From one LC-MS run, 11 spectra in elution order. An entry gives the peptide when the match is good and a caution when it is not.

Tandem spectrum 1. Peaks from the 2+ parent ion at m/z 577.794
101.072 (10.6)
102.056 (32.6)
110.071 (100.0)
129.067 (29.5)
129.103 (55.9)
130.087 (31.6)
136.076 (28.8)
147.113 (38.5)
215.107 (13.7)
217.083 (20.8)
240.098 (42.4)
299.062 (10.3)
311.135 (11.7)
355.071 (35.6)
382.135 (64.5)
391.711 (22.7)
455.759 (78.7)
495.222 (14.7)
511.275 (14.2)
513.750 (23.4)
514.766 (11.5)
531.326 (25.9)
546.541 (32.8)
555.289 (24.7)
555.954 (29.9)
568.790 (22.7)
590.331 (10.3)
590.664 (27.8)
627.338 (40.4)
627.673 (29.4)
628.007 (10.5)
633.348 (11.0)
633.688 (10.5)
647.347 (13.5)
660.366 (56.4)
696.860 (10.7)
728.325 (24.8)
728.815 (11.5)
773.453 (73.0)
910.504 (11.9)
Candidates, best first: {"DEHLELRDK": "firm"}
Calculated mass: 1153.5728 Da
Share of listed intensity explained: 55%
Bond coverage: 5 of 8
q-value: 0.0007
Species: Mus musculus
Labelled peaks:
m/z 102.06: immonium E
m/z 110.07: immonium H
m/z 129.10: y1-H2O
m/z 130.09: y1-NH3
m/z 147.11: y1
m/z 217.08: a2
m/z 382.14: b3
m/z 455.76: y7++
m/z 495.22: b4
m/z 511.28: y8-H2O++
m/z 531.33: y4
m/z 568.79: prec-H2O++
m/z 660.37: y5
m/z 773.45: y6
m/z 910.50: y7

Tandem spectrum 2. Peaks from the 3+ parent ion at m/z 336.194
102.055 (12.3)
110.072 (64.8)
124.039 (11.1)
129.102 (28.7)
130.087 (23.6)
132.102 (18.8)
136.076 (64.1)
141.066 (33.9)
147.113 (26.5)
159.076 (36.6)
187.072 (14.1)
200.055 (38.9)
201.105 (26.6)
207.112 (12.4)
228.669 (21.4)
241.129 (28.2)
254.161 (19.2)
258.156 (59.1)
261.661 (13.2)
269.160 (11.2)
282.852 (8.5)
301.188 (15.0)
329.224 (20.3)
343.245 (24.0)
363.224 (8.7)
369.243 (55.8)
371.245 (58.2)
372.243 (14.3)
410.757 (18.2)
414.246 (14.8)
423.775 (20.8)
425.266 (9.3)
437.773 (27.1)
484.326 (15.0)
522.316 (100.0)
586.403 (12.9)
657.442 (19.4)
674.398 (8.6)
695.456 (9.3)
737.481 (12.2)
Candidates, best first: {"GEYAVRAIK": "firm"}
Calculated mass: 1005.5607 Da
Share of listed intensity explained: 27%
Bond coverage: 4 of 8
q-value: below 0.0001
Species: Mus musculus
Labelled peaks:
m/z 102.06: immonium E
m/z 129.10: y1-H2O
m/z 130.09: y1-NH3
m/z 136.08: immonium Y
m/z 147.11: y1
m/z 159.08: a2
m/z 187.07: b2
m/z 329.22: y6++
m/z 410.76: y7++
m/z 586.40: y5
m/z 657.44: y6

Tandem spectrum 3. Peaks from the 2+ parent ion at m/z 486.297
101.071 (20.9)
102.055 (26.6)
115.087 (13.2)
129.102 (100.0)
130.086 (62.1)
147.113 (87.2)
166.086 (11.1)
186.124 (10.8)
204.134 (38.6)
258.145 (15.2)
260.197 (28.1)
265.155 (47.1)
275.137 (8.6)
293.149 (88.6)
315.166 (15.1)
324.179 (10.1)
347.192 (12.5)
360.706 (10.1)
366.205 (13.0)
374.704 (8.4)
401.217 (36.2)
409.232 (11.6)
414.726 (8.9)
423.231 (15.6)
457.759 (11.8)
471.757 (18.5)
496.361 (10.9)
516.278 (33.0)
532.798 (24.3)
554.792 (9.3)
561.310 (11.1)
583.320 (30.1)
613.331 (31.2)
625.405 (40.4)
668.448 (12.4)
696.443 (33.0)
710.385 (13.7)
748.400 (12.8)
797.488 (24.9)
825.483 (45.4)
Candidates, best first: {"RIILEAEK": "firm"}
Calculated mass: 970.5811 Da
Share of listed intensity explained: 44%
Bond coverage: 4 of 7
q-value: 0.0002
Species: Mus musculus
Labelled peaks:
m/z 102.06: immonium E
m/z 129.10: y1-H2O
m/z 130.09: y1-NH3
m/z 147.11: y1
m/z 258.15: y2-H2O
m/z 347.19: y3
m/z 496.36: b4
m/z 625.41: b5
m/z 668.45: a6
m/z 696.44: b6
m/z 797.49: a7
m/z 825.48: b7

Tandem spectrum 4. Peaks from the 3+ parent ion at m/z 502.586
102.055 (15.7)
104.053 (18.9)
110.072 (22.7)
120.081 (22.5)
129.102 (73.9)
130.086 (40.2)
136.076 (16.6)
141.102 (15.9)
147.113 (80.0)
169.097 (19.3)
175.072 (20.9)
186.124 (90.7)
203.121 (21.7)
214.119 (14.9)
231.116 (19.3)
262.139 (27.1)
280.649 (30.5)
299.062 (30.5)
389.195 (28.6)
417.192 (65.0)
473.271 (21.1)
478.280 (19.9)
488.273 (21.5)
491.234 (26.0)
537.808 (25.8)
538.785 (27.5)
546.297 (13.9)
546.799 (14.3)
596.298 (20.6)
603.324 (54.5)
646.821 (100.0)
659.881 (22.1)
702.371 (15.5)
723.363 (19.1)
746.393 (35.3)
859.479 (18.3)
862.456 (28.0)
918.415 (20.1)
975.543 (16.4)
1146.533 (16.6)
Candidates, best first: {"NVTDSLRESEIDK": "good"}
Calculated mass: 1504.7369 Da
Share of listed intensity explained: 40%
Bond coverage: 5 of 12
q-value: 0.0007
Species: Mus musculus
Labelled peaks:
m/z 102.06: immonium E
m/z 129.10: y1-H2O
m/z 130.09: y1-NH3
m/z 147.11: y1
m/z 186.12: a2
m/z 214.12: b2
m/z 262.14: y2
m/z 538.79: y9++
m/z 596.30: y10++
m/z 646.82: y11++

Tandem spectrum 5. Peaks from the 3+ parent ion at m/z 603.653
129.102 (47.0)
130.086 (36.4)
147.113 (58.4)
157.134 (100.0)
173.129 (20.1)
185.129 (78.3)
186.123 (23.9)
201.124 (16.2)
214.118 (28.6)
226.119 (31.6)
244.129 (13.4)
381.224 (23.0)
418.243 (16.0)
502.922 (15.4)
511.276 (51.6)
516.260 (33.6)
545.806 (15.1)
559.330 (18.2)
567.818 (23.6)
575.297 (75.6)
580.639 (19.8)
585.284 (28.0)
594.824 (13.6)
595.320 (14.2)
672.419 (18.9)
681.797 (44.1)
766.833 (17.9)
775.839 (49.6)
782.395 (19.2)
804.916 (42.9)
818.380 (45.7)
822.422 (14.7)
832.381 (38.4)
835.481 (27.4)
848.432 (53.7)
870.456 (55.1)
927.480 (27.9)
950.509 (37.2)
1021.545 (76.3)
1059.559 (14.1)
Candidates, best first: {"LSGIERANSVTWNPHK": "good"}
Calculated mass: 1807.9329 Da
Share of listed intensity explained: 23%
Bond coverage: 5 of 15
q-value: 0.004
Species: Mus musculus
Labelled peaks:
m/z 129.10: y1-H2O
m/z 130.09: y1-NH3
m/z 147.11: y1
m/z 173.13: a2
m/z 201.12: b2
m/z 381.22: y3
m/z 782.40: y6
m/z 804.92: y14++
m/z 848.43: y15++
Probably mixed in: ALADYIRQQK/2 at m/z 603.34, with b2 185.13, y4 559.33, y5 672.42, y6 835.48, y7 950.51, y8 1021.55, b9 1059.56

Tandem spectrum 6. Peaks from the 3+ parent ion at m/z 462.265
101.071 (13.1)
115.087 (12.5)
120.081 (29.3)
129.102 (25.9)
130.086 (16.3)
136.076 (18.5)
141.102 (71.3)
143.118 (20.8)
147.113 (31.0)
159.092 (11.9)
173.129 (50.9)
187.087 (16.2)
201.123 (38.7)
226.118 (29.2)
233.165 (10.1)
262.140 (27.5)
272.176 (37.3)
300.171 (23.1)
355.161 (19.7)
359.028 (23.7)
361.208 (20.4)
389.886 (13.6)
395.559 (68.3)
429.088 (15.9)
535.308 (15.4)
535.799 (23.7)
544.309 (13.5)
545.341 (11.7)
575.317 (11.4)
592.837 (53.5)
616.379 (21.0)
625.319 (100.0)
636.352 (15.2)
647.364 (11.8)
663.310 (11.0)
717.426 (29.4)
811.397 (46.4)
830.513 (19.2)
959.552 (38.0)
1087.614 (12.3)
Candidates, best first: {"LSPQELTALREK": "firm"}
Calculated mass: 1383.7722 Da
Share of listed intensity explained: 48%
Bond coverage: 9 of 11
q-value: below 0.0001
Species: Mus musculus
Labelled peaks:
m/z 101.07: immonium Q
m/z 129.10: y1-H2O
m/z 130.09: y1-NH3
m/z 147.11: y1
m/z 173.13: a2
m/z 201.12: b2
m/z 355.16: internal PQE
m/z 395.56: y10+++
m/z 535.31: y9-H2O++
m/z 535.80: y9-NH3++
m/z 544.31: y9++
m/z 545.34: y4
m/z 592.84: y10++
m/z 616.38: y5
m/z 636.35: y11++
m/z 717.43: y6
m/z 830.51: y7
m/z 959.55: y8
m/z 1087.61: y9

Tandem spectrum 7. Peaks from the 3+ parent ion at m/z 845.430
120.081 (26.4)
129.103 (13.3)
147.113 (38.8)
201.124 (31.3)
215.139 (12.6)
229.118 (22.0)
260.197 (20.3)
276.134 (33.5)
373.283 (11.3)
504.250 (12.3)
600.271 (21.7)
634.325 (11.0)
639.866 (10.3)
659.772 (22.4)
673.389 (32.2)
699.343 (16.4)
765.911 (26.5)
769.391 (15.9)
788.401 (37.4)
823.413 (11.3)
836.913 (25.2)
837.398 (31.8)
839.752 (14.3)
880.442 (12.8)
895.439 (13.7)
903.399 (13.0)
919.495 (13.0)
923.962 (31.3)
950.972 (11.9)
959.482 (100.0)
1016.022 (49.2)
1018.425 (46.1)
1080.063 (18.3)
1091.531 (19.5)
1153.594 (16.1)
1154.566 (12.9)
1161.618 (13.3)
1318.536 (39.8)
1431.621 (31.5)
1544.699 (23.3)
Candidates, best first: {"EVFQIASNDHDAAINRYSRLSK": "good"}
Calculated mass: 2533.2673 Da
Share of listed intensity explained: 51%
Bond coverage: 10 of 21
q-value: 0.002
Labelled peaks:
m/z 120.08: immonium F
m/z 129.10: y1-H2O
m/z 147.11: y1
m/z 201.12: a2
m/z 229.12: b2
m/z 276.13: internal FQ
m/z 504.25: b4
m/z 639.87: y11++
m/z 765.91: y13++
m/z 769.39: y20+++
m/z 823.41: y14++
m/z 839.75: prec-NH3+++
m/z 880.44: y15++
m/z 923.96: y16++
m/z 950.97: y17-NH3++
m/z 959.48: y17++
m/z 1016.02: y18++
m/z 1080.06: y19++
m/z 1153.59: y20++

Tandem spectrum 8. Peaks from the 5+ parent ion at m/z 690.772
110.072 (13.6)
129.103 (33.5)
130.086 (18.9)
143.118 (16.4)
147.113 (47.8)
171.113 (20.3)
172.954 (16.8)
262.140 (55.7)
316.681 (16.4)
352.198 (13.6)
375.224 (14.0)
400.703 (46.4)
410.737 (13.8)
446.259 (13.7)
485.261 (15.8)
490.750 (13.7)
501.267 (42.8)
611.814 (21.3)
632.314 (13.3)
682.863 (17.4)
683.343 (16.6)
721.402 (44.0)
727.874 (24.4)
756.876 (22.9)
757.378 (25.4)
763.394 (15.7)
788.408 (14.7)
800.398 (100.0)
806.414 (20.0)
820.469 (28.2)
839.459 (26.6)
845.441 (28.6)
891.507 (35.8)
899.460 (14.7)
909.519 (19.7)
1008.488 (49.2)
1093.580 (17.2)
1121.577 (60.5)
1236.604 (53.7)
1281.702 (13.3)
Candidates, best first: {"EPVRVSAVAVAPTSVHSSVGHTPIATVPAMPQEK": "tentative"}
Labelled peaks:
m/z 110.07: immonium H
m/z 129.10: y1-H2O
m/z 130.09: y1-NH3
m/z 143.12: internal AV-CO
m/z 147.11: y1
m/z 171.11: internal AV
m/z 400.70: y7++
m/z 410.74: b8-H2O++
m/z 446.26: b9-H2O++
m/z 501.27: y4
m/z 632.31: y5
m/z 682.86: y13-H2O++
m/z 721.40: b7-H2O
m/z 800.40: y7
m/z 820.47: b8-H2O
m/z 891.51: b9-H2O
m/z 899.46: y8
m/z 909.52: b9
m/z 1281.70: y12

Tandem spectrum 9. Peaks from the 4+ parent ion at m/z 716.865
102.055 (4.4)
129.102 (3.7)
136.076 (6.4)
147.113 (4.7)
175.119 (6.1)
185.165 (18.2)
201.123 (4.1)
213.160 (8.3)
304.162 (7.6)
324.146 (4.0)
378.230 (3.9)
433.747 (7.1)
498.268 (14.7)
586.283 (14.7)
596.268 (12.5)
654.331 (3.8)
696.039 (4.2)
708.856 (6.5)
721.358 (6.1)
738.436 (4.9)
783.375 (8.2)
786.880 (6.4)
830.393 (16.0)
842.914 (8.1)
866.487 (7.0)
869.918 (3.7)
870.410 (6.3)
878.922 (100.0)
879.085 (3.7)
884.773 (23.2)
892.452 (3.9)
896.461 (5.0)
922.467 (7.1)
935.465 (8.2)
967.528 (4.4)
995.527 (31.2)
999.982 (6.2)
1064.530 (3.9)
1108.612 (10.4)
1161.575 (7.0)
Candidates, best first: {"VLSRPNAQELPSMYQRLGLDYEER": "firm"}
Calculated mass: 2863.4287 Da
Share of listed intensity explained: 82%
Bond coverage: 11 of 23
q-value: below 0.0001
Species: Mus musculus
Labelled peaks:
m/z 102.06: immonium E
m/z 136.08: immonium Y
m/z 175.12: y1
m/z 185.17: a2
m/z 201.12: internal LS
m/z 213.16: b2
m/z 304.16: y2
m/z 433.75: b8++
m/z 498.27: b9++
m/z 586.28: y14+++
m/z 596.27: y4
m/z 721.36: y11++
m/z 786.88: y12++
m/z 830.39: y13++
m/z 866.49: b8
m/z 869.92: y14-H2O++
m/z 870.41: y14-NH3++
m/z 878.92: y14++
m/z 884.77: y22+++
m/z 922.47: y23+++
m/z 935.47: y15++
m/z 967.53: a9
m/z 995.53: b9
m/z 999.98: y16++
m/z 1108.61: b10

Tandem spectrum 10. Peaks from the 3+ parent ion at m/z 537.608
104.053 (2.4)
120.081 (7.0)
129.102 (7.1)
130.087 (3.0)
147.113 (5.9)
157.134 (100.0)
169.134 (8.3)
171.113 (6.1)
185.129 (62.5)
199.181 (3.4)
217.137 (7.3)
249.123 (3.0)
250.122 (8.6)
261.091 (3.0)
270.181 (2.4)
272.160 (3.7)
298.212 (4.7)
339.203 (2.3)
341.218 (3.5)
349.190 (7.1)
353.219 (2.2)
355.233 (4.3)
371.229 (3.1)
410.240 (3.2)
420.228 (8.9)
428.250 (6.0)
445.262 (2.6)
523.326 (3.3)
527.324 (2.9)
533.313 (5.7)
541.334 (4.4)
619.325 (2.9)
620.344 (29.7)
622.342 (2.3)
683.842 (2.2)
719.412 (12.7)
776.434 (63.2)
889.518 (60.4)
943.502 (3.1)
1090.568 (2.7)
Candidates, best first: {"IMEFFSLRYYNK": "good"}
Calculated mass: 1609.7963 Da
Share of listed intensity explained: 11%
Bond coverage: 5 of 11
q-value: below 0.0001
Species: Mus musculus
Labelled peaks:
m/z 104.05: immonium M
m/z 120.08: immonium F
m/z 129.10: y1-H2O
m/z 130.09: y1-NH3
m/z 147.11: y1
m/z 217.14: a2
m/z 420.23: y6-NH3++
m/z 619.33: y9++
m/z 683.84: y10++
m/z 943.50: y7
m/z 1090.57: y8

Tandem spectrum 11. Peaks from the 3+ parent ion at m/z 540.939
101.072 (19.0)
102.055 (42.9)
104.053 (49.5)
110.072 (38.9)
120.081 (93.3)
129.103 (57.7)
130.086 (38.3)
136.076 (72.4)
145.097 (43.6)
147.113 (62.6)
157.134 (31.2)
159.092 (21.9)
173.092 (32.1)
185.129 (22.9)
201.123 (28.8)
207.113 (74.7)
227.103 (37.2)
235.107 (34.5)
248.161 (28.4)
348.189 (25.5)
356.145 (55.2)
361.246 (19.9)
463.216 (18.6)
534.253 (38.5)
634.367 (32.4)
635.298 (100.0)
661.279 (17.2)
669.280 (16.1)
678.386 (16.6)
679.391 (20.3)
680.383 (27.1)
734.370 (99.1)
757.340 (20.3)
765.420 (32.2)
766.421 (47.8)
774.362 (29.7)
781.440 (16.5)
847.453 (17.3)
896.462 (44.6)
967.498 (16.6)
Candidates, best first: {"TAMWGNLLVTADNSK": "firm"}
Calculated mass: 1619.7977 Da
Share of listed intensity explained: 44%
Bond coverage: 9 of 14
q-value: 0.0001
Species: Mus musculus
Labelled peaks:
m/z 104.05: immonium M
m/z 129.10: y1-H2O
m/z 130.09: y1-NH3
m/z 145.10: a2
m/z 147.11: y1
m/z 159.09: immonium W
m/z 173.09: b2
m/z 348.19: y3
m/z 463.22: y4
m/z 534.25: y5
m/z 635.30: y6
m/z 661.28: b6
m/z 734.37: y7
m/z 757.34: b7-NH3
m/z 774.36: b7
m/z 847.45: y8

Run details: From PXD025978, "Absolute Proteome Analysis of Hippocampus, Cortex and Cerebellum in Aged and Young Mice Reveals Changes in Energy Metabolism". Organism: Mus musculus. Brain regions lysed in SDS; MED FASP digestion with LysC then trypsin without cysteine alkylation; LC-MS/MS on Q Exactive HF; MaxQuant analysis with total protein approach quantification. Conditions of this sample: strain: C57BL/10J; extract: SDS lysate, MED FASP LysC and trypsin digest. Cleavage enzyme: trypsin. Spectra were recorded on Q Exactive HF using HCD fragmentation.